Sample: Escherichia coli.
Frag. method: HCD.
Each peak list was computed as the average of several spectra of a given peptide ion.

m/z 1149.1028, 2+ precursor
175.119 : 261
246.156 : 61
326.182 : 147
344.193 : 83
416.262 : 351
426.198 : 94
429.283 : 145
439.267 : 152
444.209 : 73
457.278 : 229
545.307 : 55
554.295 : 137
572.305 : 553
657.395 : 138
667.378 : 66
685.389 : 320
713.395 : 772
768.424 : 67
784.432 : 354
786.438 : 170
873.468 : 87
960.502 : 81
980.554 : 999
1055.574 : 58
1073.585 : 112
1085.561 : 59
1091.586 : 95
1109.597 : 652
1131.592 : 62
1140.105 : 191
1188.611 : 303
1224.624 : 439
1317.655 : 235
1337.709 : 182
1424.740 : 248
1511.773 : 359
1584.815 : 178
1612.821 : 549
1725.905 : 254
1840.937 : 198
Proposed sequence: KGGTIDITSSIDEPVAPAEGIAR
How sure: secure, 99%
Close rivals: none in contention
Mods: none; Elemental formula: C98H165N27O36; Monoisotopic mass: 2296.1911 Da; Bonds covered: 16 of 22; Stretches of unproven order: K1-T4, P14-V15, P17-A18, G20-I21
Interpreted peaks:
175.119 y(1)
246.156 y(2)
416.262 y(4)
545.307 y(5)
713.395 y(7)
784.432 y(8)
980.554 y(10)
1109.597 y(11)
1224.624 y(12)
1337.709 y(13)
1424.740 y(14)
1511.773 y(15)
1612.821 y(16)
1725.905 y(17)
1840.937 y(18)
344.193 b(4)
457.278 b(5)
572.305 b(6)
685.389 b(7)
786.438 b(8)
873.468 b(9)
960.502 b(10)
1073.585 b(11)
1188.611 b(12)
1317.655 b(13)
1584.815 b(16)
1091.586 y(11)-H2O
326.182 b(4)-H2O
439.267 b(5)-H2O
554.295 b(6)-H2O
667.378 b(7)-H2O
768.424 b(8)-H2O
1055.574 b(11)-H2O
429.283 a(5)
657.395 a(7)
1140.105 parent-H2O++